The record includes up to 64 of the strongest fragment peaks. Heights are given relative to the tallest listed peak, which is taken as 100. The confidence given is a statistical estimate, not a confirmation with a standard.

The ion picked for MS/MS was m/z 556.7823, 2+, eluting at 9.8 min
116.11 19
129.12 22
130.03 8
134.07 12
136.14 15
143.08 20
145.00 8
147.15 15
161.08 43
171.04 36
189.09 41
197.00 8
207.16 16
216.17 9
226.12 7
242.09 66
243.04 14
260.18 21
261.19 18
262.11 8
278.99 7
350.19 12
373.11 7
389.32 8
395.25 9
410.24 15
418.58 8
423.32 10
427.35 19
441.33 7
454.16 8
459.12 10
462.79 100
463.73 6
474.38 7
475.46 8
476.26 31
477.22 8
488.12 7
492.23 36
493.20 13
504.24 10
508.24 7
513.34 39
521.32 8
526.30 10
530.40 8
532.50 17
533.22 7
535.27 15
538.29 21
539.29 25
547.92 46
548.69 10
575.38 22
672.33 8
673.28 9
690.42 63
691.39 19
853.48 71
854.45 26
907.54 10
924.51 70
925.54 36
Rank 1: STAYDVSKNK
Match probability: 0.99
Chemical formula: C47H77N13O18 | Calculated mass: 1111.5510 Da | Mass error: -0.8 ppm | Bond coverage: 9 of 9 | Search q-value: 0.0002 | Protein: Protein-export membrane protein SecF (secF, B8I6M7) | Residues: 81-90 | Taxon: Ruminiclostridium cellulolyticum | Neutral mass: 1111.550 Da
What each peak is:
y1-H2O: 129.12
imm Y: 136.14
y1: 147.15
a2: 161.08
b2-H2O: 171.04
b2: 189.09
b3-H2O: 242.09
b3: 260.18
y2: 261.19
y3: 389.32
a4: 395.25
b4: 423.32
y7^2+: 427.35
y8^2+: 462.79
y4: 476.26
y4 iso1: 477.22
y9^2+: 513.34
b5-NH3: 521.32
b5: 538.29
precursor-H2O^2+: 547.92
y5: 575.38
y6: 690.42
y6 iso1: 691.39
y7: 853.48
y7 iso1: 854.45
y8: 924.51
y8 iso1: 925.54

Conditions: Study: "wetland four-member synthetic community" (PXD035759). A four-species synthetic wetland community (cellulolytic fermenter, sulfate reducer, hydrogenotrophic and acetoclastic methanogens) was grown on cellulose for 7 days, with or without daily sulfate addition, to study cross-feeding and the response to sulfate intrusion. Conditions of this sample: organism: Ruminiclostridium cellulolyticum + Desulfovibrio vulgaris + Methanospirillum hungatei + Methanosaeta concilii; strain: H10 + Hildenborough + JF-1 + GP6; material: cells (quad-culture cell pellet); medium: modified VM medium with 10 g/L cellulose. Cleaved with trypsin. How were the spectra acquired? On LTQ Orbitrap Elite, using HCD. Low-resolution MS/MS; allow 0.5 m/z on fragment masses.